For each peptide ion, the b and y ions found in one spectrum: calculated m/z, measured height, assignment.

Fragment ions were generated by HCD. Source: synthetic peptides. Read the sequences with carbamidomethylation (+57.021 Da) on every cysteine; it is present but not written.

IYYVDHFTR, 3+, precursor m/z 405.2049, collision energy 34
175.12 39 y1
276.17 17 y2
277.15 4 b2
280.65 26 y4++
338.16 20 y5++
387.70 13 y6++
423.24 39 y3
469.23 12 y7++
469.72 4 b7++
560.29 100 y4
675.32 65 y5
774.39 44 y6
937.45 19 y7
938.44 4 b7

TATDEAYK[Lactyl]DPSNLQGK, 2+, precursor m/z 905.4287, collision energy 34
147.11 11 y1
173.09 27 b2
204.13 16 y2
274.14 5 b3
332.19 15 y3
389.17 9 b4
445.28 11 y4
518.21 5 b5
559.32 6 y5
589.25 7 b6
646.35 6 y6
743.40 100 y7
752.31 4 b7
858.43 32 y8
1058.55 26 y9
1221.61 20 y10
1292.65 14 y11
1421.69 4 y12
1536.72 3 y13

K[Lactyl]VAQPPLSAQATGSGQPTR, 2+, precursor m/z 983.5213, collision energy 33
175.12 5 y1
300.19 38 b2
371.23 33 b3
373.22 8 y3
499.29 8 b4
558.30 3 y5
596.34 2 b5
685.85 5 y14++
702.35 6 y7
734.38 84 y15++
803.40 9 y8
874.44 12 y9
1002.50 10 y10
1073.53 9 y11
1160.57 17 y12
1273.65 5 y13
1370.70 26 y14
1467.76 100 y15
1595.81 3 y16
1666.85 10 y17